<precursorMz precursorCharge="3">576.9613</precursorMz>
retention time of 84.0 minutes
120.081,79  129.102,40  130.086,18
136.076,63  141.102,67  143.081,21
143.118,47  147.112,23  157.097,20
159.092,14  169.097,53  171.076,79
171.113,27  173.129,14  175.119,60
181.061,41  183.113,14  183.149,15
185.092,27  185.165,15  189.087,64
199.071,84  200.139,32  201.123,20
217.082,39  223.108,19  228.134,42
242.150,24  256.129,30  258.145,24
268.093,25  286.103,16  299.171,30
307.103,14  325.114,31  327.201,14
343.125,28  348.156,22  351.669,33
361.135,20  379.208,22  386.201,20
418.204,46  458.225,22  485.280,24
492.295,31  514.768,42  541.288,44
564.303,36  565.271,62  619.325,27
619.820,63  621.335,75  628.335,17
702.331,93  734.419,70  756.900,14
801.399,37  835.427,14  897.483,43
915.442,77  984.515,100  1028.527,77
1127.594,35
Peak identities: {"120.081": "imm. F", "143.118": "int. GL-28", "171.113": "int. GL", "175.119": "y1", "189.087": "a2", "199.071": "b2-18", "200.139": "int. QV-28", "217.082": "b2", "228.134": "int. QV", "242.150": "int. LQ", "258.145": "int. SGL", "286.103": "b3-18", "299.171": "int. GLQ", "327.201": "int. VLN", "343.125": "b4-18", "351.669": "y6^2+", "361.135": "b4", "386.201": "int. SGLQ", "418.204": "y4", "458.225": "y8^2+", "514.768": "y9^2+", "564.303": "y10^2+", "565.271": "y5", "619.325": "y11-18^2+", "619.820": "y11-17^2+", "628.335": "y11^2+", "702.331": "y6", "756.900": "y14^2+", "801.399": "y7", "915.442": "y8", "1028.527": "y9", "1127.594": "y10"}
Assignment: (+42.01)-SSSGLQVLNVHFGGER (strong, 85%)
Mods: acetylation on the N-terminus
Calculated mass: 1727.8591 Da
Cleavages seen: 11 of 15
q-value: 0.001
Organism: Homo sapiens
Measured neutral mass: 1727.862 Da
Order not shown by the fragments: S1-S2, S3-G4, G13-E15

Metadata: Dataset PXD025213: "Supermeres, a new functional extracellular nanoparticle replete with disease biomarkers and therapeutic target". Sample origin: Homo sapiens. Protein digestion was performed with trypsin. Spectra from Q Exactive Plus, fragmentation method HCD.